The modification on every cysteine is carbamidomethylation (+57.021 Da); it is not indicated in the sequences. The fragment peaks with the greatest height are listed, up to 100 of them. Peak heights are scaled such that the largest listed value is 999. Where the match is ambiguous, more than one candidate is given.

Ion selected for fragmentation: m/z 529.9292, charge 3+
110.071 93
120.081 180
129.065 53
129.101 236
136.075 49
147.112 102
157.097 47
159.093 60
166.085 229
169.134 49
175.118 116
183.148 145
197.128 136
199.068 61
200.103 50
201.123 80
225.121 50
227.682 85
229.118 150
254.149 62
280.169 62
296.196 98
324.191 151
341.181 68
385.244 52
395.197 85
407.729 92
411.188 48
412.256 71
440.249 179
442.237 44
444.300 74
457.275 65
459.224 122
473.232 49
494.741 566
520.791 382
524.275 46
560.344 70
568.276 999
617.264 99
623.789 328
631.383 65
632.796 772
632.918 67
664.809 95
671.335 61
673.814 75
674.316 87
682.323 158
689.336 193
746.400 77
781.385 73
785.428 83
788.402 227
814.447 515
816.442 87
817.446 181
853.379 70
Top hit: (-18.01)-ELVEFAQDDDRLR (75%); alternatively other (25%)
Neutral mass: 1586.766 Da
Peak annotations:
120.081,imm. F
175.118,y1
197.128,a2
200.103,int(AQ)
201.123,int(VE-CO)
225.121,b2
229.118,int(VE)
280.169,y4^2
296.196,a3
324.191,b3
395.197,y6^2
444.300,y3
459.224,y7^2
494.741,y8^2
568.276,y9^2
623.789,y10-H2O^2
632.796,y10^2
671.335,b6
673.814,y11-NH3^2
674.316,y11-NH3^2 isotope
682.323,y11^2
781.385,b7-H2O

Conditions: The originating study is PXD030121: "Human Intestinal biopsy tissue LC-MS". The sample was taken from Homo sapiens. Conditions of this sample: material: colon biopsy tissue; clinical group: severe ulcerative colitis; treatment: none (no infliximab history). Proteolysis was carried out with trypsin. Note that the data were acquired on Orbitrap Exploris 480 with HCD fragmentation.